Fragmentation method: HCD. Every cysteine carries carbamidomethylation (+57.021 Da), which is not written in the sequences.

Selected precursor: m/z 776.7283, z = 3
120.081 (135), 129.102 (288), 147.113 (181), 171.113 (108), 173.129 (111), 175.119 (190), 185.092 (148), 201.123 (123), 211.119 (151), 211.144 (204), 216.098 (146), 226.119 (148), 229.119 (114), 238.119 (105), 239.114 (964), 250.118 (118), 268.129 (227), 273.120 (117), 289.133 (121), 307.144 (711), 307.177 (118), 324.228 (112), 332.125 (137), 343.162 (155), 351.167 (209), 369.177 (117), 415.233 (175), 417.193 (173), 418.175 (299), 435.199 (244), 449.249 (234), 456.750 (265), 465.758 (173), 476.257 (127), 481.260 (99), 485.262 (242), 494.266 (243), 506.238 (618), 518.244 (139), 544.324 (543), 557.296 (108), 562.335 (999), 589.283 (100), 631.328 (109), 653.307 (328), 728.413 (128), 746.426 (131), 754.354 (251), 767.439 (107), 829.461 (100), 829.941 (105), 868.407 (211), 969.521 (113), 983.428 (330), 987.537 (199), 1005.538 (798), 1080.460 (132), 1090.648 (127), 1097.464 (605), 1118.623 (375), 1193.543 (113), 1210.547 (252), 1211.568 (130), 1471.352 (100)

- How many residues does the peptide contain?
  Peptide length = 21 residues.

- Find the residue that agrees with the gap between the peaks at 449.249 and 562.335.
  The gap is 113.086, which matches leucine or isoleucine (L/I), residue mass 113.084.

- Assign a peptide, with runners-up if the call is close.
  HTPLLPSTTGLLNDNTFAQCK
Match confidence: 99%

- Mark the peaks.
  120.081: immonium F, 129.102: y1-18, 147.113: y1, 171.113: internal GL, 185.092: internal PS, 211.119: a2, 211.144: internal PL, 216.098: internal NT, 239.114: b2, 289.133: y2-18, 307.144: y2, 324.228: internal PLL, 343.162: internal LND, 415.233: b8-18^2+, 417.193: y3-18, 418.175: y3-17, 435.199: y3, 449.249: b4, 465.758: b9-18^2+, 494.266: b10-18^2+, 506.238: y4, 544.324: b5-18, 557.296: internal PSTTGL, 562.335: b5, 653.307: y5, 728.413: b7-18, 746.426: b7, 754.354: y6, 829.461: b8-18, 868.407: y7, 983.428: y8, 987.537: b10-18, 1005.538: b10, 1097.464: y9, 1118.623: b11, 1210.547: y10

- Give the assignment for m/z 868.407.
  Peak at m/z 868.407, assigned y7: the last 7 residues (NTFAQCK), charge 1+.

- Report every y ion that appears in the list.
  y1, y2, y3, y4, y5, y6, y7, y8, y9 and y10.